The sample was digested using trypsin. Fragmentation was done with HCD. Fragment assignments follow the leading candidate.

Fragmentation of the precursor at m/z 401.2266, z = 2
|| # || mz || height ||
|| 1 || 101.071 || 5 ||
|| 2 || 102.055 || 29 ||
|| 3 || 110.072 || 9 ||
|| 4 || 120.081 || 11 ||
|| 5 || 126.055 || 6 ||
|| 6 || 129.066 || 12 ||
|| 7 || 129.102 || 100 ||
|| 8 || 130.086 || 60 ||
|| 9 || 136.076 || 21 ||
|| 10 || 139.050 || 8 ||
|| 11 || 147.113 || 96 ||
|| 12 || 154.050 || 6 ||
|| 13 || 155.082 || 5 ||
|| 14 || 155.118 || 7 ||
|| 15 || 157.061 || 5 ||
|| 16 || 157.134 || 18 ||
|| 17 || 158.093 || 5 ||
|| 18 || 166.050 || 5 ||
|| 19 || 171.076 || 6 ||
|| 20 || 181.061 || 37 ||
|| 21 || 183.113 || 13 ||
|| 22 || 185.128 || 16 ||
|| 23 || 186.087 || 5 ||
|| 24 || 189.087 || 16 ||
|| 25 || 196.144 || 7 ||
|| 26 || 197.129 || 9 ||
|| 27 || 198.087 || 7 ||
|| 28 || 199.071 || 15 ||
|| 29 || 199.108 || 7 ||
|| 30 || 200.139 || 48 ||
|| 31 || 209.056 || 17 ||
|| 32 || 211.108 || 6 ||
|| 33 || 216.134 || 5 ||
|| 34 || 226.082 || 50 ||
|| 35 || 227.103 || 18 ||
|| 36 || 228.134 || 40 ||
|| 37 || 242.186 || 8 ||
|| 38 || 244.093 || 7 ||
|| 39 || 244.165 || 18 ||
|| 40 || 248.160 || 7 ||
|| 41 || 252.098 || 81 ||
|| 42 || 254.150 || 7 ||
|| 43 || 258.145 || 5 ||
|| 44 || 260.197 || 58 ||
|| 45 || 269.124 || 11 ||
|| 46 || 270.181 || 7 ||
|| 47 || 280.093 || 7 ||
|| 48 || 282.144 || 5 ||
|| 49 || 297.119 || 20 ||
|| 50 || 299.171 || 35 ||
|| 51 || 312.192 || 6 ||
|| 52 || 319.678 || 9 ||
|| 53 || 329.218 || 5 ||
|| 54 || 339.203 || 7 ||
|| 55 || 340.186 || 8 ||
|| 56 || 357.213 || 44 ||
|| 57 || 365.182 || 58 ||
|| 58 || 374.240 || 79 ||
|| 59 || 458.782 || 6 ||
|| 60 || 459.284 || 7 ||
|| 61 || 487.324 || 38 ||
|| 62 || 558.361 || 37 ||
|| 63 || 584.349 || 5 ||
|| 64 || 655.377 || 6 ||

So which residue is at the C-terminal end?
The residue is lysine (K).

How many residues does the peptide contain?
It contains 7 residues.

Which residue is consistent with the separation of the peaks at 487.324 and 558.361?
Observed difference: 71.037. Matching residue: alanine (A). Residue mass: 71.037.

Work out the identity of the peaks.
a1: 102.055
y1-H2O: 129.102
y1-NH3: 130.086
y1: 147.113
int(AL-CO): 157.134
int(NA-CO): 158.093
int(AL): 185.128
int(NA): 186.087
int(LN-CO): 200.139
b2-H2O: 226.082
int(LN): 228.134
y2-H2O: 242.186
b2: 244.093
y4++: 244.165
y2: 260.197
b3-H2O: 297.119
int(NAL): 299.171
y3-NH3: 357.213
y3: 374.240
y4: 487.324
y5: 558.361
y6-NH3: 655.377

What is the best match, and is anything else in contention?
- ENALNLK - secure, 99%